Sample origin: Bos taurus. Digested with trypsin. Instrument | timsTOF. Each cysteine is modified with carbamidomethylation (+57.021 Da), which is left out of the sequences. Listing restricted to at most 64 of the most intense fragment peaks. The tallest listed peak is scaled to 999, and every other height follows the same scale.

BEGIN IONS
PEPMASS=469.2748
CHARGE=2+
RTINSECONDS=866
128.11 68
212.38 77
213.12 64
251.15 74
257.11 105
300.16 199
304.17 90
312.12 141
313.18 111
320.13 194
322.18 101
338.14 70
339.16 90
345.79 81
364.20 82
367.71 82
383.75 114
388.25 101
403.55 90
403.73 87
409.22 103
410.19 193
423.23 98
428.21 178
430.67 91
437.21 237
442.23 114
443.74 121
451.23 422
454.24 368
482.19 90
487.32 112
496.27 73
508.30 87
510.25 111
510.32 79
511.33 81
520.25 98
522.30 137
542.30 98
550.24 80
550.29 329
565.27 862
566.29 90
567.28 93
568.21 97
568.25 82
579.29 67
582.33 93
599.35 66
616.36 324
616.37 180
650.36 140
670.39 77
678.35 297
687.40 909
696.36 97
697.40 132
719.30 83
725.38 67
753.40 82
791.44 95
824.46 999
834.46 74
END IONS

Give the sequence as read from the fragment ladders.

A neutral mass of 936.535 Da follows from the precursor at m/z 469.2748 with charge 2+.

y-ion series, C-terminus onward, starting at 19.018 (water plus a proton):
y(n) 388.25: +369.23 = an open gap
y(n) 487.32: +99.07 = V
y(n) 616.37: +129.05 = E
y(n) 687.40: +71.03 = A
y(n) 824.46: +137.06 = H
What remains between the final y ion and the whole peptide (MH+)? 113.08 = L/I

b ladder, read from the N-terminal end, beginning with a proton (1.007):
b2 251.15: +250.14 = a gap (could be H + L/I, in either order)
b3 322.18: +71.03 = A
b4 451.23: +129.05 = E
b5 550.29: +99.06 = V
b6 678.35: +128.06 = Q
b7 791.44: +113.09 = L/I
From the last b ion to the whole peptide (MH+ - H2O): 128.09 = K

So the match is IHAEVQLK, and its mass works out to 936.539 Da. The mass differences alone cannot distinguish L from I.

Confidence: 99%
Annotation: 824.46 y7; 687.40 y6; 451.23 b4; 550.29 b5; 678.35 b6; 437.21 HAEV internal; 320.13 HAE-H2O internal; 616.37 y5; 428.21 AEVQ internal; 650.36 a6; 522.30 a5; 487.32 y4; 322.18 b3; 388.25 y3; 791.44 b7; 304.17 b3-H2O; 403.73 y7-H2O++; 251.15 b2; 338.14 HAE internal